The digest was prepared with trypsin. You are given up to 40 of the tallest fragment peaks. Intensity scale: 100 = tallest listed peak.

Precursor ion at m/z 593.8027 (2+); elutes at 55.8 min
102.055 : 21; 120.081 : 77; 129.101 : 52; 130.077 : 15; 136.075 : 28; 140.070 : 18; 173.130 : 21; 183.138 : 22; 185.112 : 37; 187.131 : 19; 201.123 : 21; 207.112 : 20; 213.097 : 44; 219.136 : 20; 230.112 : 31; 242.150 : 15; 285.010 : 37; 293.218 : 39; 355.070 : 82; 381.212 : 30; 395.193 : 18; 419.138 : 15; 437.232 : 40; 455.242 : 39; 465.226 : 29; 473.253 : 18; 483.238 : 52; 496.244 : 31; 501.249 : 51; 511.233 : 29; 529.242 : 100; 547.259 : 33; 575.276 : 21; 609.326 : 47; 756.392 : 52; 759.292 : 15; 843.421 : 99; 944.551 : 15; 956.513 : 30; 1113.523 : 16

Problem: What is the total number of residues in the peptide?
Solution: Residues: 10.

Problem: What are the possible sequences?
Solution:
1. ETLSFLDSFK - very strong

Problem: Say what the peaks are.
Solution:
  102.06 a(1)
  120.08 immonium F
  129.10 y(1)-18
  381.21 y(3)
  496.24 y(4)
  609.33 y(5)
  756.39 y(6)
  843.42 y(7)
  956.51 y(8)

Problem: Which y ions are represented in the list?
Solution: y3, y4, y5, y6, y7 and y8.

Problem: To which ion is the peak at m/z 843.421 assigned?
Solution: m/z 843.421: y(7), the last 7 residues (SFLDSFK), charge 1+.